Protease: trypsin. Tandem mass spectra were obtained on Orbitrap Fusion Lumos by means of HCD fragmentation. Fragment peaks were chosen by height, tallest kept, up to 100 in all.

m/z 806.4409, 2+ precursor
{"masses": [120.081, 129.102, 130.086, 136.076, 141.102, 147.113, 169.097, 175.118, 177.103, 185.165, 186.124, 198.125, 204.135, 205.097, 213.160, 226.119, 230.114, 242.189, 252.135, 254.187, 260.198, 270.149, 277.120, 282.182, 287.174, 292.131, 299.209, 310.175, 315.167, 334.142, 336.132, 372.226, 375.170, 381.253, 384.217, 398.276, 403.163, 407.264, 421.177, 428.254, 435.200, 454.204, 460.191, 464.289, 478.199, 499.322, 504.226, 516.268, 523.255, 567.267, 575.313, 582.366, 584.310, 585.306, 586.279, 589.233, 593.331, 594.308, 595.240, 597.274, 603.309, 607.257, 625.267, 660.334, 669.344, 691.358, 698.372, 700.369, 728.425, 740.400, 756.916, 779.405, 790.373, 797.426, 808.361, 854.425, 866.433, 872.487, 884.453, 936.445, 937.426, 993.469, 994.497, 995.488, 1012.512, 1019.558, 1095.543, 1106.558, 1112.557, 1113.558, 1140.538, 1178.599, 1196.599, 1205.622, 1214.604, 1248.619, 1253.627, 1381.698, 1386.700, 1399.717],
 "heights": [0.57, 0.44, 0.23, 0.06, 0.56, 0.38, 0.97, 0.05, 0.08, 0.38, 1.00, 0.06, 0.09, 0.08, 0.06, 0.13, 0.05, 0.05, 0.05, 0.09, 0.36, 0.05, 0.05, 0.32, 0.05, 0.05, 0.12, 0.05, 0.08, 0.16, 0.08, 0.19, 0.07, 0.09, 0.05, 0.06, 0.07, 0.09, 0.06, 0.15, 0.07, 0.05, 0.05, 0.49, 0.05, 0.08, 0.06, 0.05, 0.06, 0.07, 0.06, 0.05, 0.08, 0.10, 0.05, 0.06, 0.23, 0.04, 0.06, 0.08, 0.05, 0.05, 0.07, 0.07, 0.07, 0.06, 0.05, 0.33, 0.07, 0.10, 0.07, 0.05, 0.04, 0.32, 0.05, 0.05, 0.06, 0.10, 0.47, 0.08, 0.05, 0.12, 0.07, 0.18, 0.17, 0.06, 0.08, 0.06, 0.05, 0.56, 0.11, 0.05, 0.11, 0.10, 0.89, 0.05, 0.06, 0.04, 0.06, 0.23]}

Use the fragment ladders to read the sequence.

The neutral mass calculated from the precursor m/z 806.4409 and charge 2+ is 1610.867 Da.

y series, C-terminal end first, starting from the mass of water plus a proton (19.018):
y1 147.113: +128.095 = K
y2 260.198: +113.085 = L/I
y3 407.264: +147.066 = F
y4 464.289: +57.025 = G
y5 593.331: +129.042 = E
y6 740.400: +147.069 = F
y7 797.426: +57.026 = G
y8 884.453: +87.027 = S
y9 1012.512: +128.059 = Q
y10 1113.558: +101.046 = T
y11 1214.604: +101.046 = T
y12 1399.717: +185.113 = K(+57.02)
From the final y ion to the whole peptide (MH+): 212.16 = a gap (could be L/I + V, in either order)

b ions read from the N-terminal end; the starting point is a proton (1.007):
b2 213.160: +212.153 = a gap (could be L/I + V, in either order)
b3 398.276: +185.116 = K(+57.02)
b4 499.322: +101.046 = T
b6 728.425: +229.103 = a gap (could be Q + T, in either order)
b8 872.487: +144.062 = a gap (could be G + S, in either order)
b9 1019.558: +147.071 = F
b(n) 1205.622: +186.064 = a gap (could be W, or A + D, or E + G, in either order)
From the last b ion to the whole peptide (MH+, less water): 388.24 = residues not identified by this step

Reading, N- to C-terminus: [212.153]K[+57.0215]TTQSGFEGFLK (unresolved stretches are given as masses). Each L may be isoleucine.

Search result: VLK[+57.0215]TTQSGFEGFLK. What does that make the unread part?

212.153 = VL (calculated 212.152)
Calculated mass 1610.867 Da; observed 1610.867 Da.

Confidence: 0.90
Peak identities: F immonium = 120.081; y1-H2O = 129.102; y1-NH3 = 130.086; y1 = 147.113; int. GF-CO = 177.103; a2 = 185.165; int. GF = 205.097; b2 = 213.160; int. TQ = 230.114; y2-H2O = 242.189; y2 = 260.198; int. FE = 277.120; int. K[+57.0215]T = 287.174; int. SGF = 292.131; int. LK[+57.0215] = 299.209; int. GFE = 334.142; b3-NH3 = 381.253; b3 = 398.276; y3 = 407.264; y4 = 464.289; b4 = 499.322; y5-H2O = 575.313; b5-H2O = 582.366; y5 = 593.331; b11-H2O 2+ = 594.308; b11 2+ = 603.309; y12-H2O 2+ = 691.358; y12 2+ = 700.369; b6 = 728.425; y6 = 740.400; y13 2+ = 756.916; y7-H2O = 779.405; y7 = 797.426; y8-H2O = 866.433; b8 = 872.487; y8 = 884.453; y9-H2O = 994.497; y9-NH3 = 995.488; y9 = 1012.512; b9 = 1019.558; y10-H2O = 1095.543; y10 = 1113.558; y11-H2O = 1196.599; b11 = 1205.622; y11 = 1214.604; y12-H2O = 1381.698; y12 = 1399.717